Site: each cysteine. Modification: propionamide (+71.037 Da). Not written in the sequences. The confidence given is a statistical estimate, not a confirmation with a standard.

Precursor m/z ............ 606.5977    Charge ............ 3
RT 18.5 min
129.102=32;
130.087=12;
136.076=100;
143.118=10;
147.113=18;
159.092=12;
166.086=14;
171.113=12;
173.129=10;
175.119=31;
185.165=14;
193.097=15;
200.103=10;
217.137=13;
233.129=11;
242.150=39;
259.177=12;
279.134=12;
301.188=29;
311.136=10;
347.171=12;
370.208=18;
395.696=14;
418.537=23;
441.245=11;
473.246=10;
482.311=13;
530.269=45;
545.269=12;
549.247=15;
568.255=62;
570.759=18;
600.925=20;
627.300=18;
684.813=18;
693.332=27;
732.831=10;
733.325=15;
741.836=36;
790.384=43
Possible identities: unidentified

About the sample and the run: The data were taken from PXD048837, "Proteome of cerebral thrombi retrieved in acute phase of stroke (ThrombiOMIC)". Sample organism: Homo sapiens. The sample: material: cerebral thrombus; clinical group: acute ischemic stroke with large vessel occlusion; treatment: mechanical thrombectomy; extract: gel portion 130-40 kDa, in-gel tryptic digest. The protease used was trypsin. Which instrument and fragmentation? Q Exactive and HCD.